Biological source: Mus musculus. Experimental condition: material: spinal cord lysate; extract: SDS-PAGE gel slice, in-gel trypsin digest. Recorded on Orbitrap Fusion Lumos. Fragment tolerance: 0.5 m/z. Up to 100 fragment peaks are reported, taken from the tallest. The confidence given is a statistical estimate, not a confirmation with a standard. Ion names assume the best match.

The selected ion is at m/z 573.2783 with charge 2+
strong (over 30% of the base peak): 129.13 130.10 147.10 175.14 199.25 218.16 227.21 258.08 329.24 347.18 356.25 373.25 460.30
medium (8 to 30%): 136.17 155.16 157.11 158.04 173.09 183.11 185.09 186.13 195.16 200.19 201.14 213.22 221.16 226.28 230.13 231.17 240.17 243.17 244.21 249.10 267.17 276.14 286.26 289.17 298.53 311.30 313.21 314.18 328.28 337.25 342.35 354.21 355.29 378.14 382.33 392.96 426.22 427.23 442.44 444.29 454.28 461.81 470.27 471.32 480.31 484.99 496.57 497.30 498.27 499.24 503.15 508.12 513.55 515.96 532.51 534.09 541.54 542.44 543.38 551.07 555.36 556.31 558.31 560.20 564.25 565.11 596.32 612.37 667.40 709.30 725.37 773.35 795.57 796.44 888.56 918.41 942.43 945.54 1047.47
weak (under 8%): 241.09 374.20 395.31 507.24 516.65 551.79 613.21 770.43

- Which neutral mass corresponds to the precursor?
  The value is 1144.542 Da, the product of (m/z − 1.00728) and 2.

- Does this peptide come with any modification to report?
  Yes, record oxidation on M4.

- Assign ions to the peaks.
  y(1)-H2O 129.13
y(3)-NH3 356.25
y(1) 147.10
y(3) 373.25
b(2) or y(5)^2 258.08
b(2)-H2O 240.17
y(5)-H2O 497.30
y(6) 612.37
y(4)-H2O 426.22
y(4) 444.29
y(2) 276.14
y(8) 888.56
precursor-H2O^2 564.25
a(2) 230.13
b(7) 773.35
y(3)+i 374.20

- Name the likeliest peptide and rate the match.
  1. KEEM[+15.9949]PAAPEK: 0.99